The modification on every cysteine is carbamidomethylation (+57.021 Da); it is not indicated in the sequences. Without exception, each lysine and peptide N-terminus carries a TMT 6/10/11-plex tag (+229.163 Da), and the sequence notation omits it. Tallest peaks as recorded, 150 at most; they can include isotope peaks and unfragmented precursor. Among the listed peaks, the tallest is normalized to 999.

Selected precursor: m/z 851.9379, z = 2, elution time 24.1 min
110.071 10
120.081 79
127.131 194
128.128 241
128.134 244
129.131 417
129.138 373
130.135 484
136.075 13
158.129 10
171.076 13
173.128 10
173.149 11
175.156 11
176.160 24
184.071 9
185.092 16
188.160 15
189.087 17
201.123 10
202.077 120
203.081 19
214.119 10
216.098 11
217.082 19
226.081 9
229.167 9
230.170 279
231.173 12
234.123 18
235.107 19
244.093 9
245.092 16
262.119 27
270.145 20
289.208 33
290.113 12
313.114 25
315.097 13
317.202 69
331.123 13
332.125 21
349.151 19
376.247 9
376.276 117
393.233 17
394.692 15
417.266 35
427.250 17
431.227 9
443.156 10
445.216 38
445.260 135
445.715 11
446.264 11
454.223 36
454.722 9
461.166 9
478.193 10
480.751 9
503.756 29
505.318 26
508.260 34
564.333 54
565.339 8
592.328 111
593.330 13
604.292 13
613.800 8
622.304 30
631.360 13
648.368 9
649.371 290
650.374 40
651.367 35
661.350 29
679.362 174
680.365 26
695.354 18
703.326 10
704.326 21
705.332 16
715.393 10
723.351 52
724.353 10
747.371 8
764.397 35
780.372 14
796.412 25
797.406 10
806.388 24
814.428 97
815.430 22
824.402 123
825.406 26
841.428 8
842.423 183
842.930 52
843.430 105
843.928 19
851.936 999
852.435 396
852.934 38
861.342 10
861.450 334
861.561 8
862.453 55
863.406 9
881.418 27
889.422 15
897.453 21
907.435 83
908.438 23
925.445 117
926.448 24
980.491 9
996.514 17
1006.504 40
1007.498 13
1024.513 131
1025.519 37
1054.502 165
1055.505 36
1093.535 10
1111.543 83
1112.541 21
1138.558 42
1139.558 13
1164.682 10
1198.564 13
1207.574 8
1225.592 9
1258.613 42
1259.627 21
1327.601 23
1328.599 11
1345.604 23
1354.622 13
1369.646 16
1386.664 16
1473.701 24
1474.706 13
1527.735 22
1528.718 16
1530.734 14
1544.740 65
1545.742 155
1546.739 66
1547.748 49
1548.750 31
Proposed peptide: SQFSYPN[+0.9840]GSEK, secure, 99%
Mass error: -0.2 ppm; Intensity explained: 74%; Cleavages seen: 9 of 10; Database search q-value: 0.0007; Source protein: DUF4013 domain-containing protein (EU348_11955, A0A411DNA4)
What each peak is:
120.081: immonium F
127.131: reporter ion
128.128: reporter ion
128.134: reporter ion
129.131: reporter ion
129.138: reporter ion
130.135: reporter ion
136.075: immonium Y
189.087: int. SE-CO
217.082: int. SE
230.170: cleaved tag
231.173: cleaved tag 13C
235.107: int. FS
289.208: a1+
317.202: b1+
376.276: y1+
417.266: a2+
427.250: b2-H2O+
431.227: y6++
445.260: b2+
446.264: b2+ 13C
503.756: y7-H2O++
505.318: y2+
564.333: a3+
565.339: a3+ 13C
592.328: b3+
593.330: b3+ 13C
631.360: y4-H2O+
649.371: y4+
650.374: y4+ 13C
651.367: a4+
661.350: b4-H2O+
679.362: b4+
680.365: b4+ 13C
747.371: y5-NH3+
764.397: y5+
814.428: a5+
815.430: a5+ 13C
842.423: b5+
843.430: b5+ 13C
851.936: parent++
852.435: parent++ 13C
852.934: parent++ 13C2
861.450: y6+
862.453: y6+ 13C
1006.504: y7-H2O+
1007.498: y7-H2O+ 13C
1024.513: y7+
1025.519: y7+ 13C
1054.502: b7+
1055.505: b7+ 13C
1198.564: b9+
1258.613: y9+
1259.627: y9+ 13C
1327.601: b10+
1328.599: b10+ 13C
1369.646: y10-NH3+
1386.664: y10+

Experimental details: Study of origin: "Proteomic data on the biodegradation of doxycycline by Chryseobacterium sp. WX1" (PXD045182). The sample was taken from Chryseobacterium sp. P567. The sample: strain: WX1; material: cells; time: 24 h; medium: doxycycline degradation medium. The protease here was trypsin. Run on Orbitrap Exploris 480, fragmented with HCD.